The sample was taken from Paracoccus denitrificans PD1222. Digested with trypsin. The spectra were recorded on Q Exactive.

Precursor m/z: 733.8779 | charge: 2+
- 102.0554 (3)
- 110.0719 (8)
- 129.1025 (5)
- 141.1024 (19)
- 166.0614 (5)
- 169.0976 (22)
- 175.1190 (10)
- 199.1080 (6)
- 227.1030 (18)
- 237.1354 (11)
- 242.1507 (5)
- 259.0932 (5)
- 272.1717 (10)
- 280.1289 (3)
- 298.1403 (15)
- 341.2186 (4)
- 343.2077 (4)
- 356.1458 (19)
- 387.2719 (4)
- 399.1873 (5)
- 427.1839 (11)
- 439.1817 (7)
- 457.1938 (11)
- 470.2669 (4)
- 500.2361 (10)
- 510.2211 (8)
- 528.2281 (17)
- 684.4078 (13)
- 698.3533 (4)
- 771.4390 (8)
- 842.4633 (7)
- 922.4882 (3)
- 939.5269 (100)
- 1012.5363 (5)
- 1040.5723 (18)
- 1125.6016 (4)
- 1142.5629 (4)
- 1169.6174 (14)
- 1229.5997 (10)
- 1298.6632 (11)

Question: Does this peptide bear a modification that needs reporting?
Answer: No, none.

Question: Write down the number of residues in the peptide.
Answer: 14 residues in total.

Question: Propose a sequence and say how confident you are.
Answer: APEETPASPAELVR [almost certain]

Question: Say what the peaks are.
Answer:
* 102.0554 = imm E
* 141.1024 = a2
* 169.0976 = b2
* 175.1190 = y1
* 199.1080 = internal TP
* 227.1030 = internal PE
* 259.0932 = internal EE
* 280.1289 = b3-18
* 298.1403 = b3
* 356.1458 = internal PEE
* 387.2719 = y3
* 399.1873 = a4
* 427.1839 = b4
* 457.1938 = internal PEET
* 470.2669 = y9(2+)
* 500.2361 = a5
* 510.2211 = b5-18
* 528.2281 = b5
* 684.4078 = y6
* 698.3533 = y13(2+)
* 771.4390 = y7
* 842.4633 = y8
* 922.4882 = y9-17
* 939.5269 = y9
* 1040.5723 = y10
* 1169.6174 = y11
* 1298.6632 = y12

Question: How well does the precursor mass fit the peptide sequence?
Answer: A theoretical m/z of 733.8779 puts the error at 0.0 ppm.

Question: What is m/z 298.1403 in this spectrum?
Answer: m/z 298.1403, ion b3, the first 3 residues (APE), charge 1+.

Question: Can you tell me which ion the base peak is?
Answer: At m/z 939.5269 the ion is y9, which denotes the last 9 residues (PASPAELVR), charge 1+.